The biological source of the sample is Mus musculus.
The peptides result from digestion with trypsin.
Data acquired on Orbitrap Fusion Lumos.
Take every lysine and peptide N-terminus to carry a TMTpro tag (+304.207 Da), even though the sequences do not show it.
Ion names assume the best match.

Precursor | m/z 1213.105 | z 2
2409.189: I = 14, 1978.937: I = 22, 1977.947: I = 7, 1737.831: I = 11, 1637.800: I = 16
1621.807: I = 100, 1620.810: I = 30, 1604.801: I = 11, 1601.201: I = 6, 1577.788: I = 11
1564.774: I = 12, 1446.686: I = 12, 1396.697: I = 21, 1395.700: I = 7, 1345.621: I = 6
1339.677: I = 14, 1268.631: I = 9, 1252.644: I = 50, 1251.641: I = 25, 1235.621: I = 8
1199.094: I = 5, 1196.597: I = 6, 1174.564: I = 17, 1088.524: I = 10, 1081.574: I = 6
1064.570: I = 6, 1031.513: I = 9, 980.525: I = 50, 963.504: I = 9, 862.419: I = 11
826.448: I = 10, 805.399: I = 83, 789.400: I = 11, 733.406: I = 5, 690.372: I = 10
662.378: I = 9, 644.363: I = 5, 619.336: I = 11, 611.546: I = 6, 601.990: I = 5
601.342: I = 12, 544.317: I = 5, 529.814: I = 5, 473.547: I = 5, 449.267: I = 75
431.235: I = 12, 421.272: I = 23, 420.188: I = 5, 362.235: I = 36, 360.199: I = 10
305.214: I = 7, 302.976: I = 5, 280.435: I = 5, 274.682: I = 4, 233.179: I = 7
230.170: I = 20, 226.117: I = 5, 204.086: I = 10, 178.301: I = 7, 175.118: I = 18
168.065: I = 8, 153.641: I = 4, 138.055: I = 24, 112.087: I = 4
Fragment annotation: 175.12 (y1 +R); 360.20 (y3 +GQ); 431.24 (y4 +A); 544.32 (y5 +I); 601.34 (y6 +G); 826.45 (y8 +PQ); 980.53 (y10 +PG); 1081.57 (y11 +T); 1251.64 (y13 +P[Oxidation]G); 1395.70 (y15 +GS); 1620.81 (y18 +GPA); 362.24 (b1 +G); 449.27 (b2 +S); 619.34 (b4 +P[Oxidation]G); 690.37 (b5 +A); 805.40 (b6 +D); 862.42 (b7 +G); 1174.56 (b11); 963.50 (y10-NH3); 1977.95 (b20-NH3); 421.27 (a2); 662.38 (a5); 226.12 (PQ internal); 112.09 (imm(R-NH3)); 305.21 (intact tag)
Candidates, best first: {"GSP[Oxidation]GADGPAGSP[Oxidation]GTPGPQGIAGQR": "75%"}